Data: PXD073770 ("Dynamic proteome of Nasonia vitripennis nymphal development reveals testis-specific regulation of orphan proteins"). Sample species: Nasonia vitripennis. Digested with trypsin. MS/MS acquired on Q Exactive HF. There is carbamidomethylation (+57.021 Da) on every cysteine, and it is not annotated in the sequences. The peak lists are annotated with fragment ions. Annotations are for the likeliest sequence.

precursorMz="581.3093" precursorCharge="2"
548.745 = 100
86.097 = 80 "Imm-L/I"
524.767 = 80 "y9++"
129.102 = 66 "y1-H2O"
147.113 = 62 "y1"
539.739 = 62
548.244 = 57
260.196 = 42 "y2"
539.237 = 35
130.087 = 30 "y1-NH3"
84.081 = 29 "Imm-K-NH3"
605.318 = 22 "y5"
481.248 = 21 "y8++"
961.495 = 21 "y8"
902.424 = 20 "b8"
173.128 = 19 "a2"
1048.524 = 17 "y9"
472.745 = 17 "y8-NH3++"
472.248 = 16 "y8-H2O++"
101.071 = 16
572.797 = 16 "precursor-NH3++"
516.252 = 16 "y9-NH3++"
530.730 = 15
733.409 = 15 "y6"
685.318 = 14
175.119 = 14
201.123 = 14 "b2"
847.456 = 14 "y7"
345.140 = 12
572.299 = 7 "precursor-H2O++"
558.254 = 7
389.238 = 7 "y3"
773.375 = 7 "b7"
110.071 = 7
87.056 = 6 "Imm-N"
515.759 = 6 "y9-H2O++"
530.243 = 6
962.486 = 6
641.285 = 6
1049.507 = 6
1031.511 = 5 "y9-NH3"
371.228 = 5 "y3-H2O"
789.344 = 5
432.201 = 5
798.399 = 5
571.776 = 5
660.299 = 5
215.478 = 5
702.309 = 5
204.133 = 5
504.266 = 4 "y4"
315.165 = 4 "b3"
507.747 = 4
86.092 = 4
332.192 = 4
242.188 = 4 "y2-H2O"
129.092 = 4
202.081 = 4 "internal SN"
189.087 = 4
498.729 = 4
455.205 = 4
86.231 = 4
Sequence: ISNNKTDELK (99%)
Mods: none
Theoretical neutral mass: 1160.6037 Da
Mass error: +0.3 ppm
Bonds covered: 9 of 9
Measured neutral mass: 1160.604 Da
Stretches of unproven order: none